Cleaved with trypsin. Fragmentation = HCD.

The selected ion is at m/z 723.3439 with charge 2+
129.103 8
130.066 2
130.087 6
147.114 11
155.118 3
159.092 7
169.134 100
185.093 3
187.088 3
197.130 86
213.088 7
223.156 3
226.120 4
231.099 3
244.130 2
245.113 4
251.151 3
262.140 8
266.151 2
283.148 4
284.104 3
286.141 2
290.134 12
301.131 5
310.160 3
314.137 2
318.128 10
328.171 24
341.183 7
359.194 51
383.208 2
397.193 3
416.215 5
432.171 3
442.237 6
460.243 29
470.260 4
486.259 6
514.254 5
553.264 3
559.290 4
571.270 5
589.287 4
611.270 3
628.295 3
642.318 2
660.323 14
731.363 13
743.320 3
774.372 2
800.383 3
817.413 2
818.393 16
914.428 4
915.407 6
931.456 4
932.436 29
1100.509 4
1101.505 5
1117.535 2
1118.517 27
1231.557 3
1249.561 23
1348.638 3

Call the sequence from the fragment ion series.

The precursor m/z of 723.3439 at charge 2+ translates to a neutral mass of 1444.673 Da.

Here is the y series, read from the C-terminus and starting from water plus a proton (19.018):
y1 147.114: +128.096 = K
y2 262.140: +115.026 = D
y3 359.194: +97.054 = P
y4 460.243: +101.049 = T
y5 589.287: +129.044 = tentatively E
y6 660.323: +71.036 = A
y7 731.363: +71.040 = A
y8 818.393: +87.030 = S
y9 932.436: +114.043 = N
y10 1118.517: +186.081 = W
y11 1249.561: +131.044 = M
y12 1348.638: +99.077 = V
Step from the last y ion to MH+: 97.04 = P

b ladder, read from the N-terminal end, beginning with a proton (1.007):
b2 197.130: +196.123 = a gap that may be P + V (this step gives no order)
b3 328.171: +131.041 = M
b4 514.254: +186.083 = W
b5 628.295: +114.041 = N

What the steps support is PVMWNSAA<gap 129.044>TPDK; they leave the rest open.

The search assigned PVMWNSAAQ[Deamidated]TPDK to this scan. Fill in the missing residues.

The gap of 129.044 is Q[Deamidated], calculated 129.043.
The peptide's calculated mass is 1444.666 Da.

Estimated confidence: secure, 99%
Fragment annotation:
147.114	y1
262.140	y2
359.194	y3
460.243	y4
589.287	y5
660.323	y6
731.363	y7
818.393	y8
932.436	y9
1118.517	y10
1249.561	y11
1348.638	y12
197.130	b2
328.171	b3
514.254	b4
628.295	b5
129.103	y1-H2O
130.087	y1-NH3
244.130	y2-H2O
245.113	y2-NH3
341.183	y3-H2O
571.270	y5-H2O
642.318	y6-H2O
800.383	y8-H2O
914.428	y9-H2O
915.407	y9-NH3
1100.509	y10-H2O
1231.557	y11-H2O
310.160	b3-H2O
611.270	b5-NH3
169.134	a2
486.259	a4
185.093	internal PD-CO
213.088	internal PD
231.099	internal Q[Deamidated]T
290.134	internal MW-CO
301.131	internal WN
314.137	internal TPD
318.128	internal MW
432.171	internal MWN
159.092	imm. W
1101.505	y10-H2O+i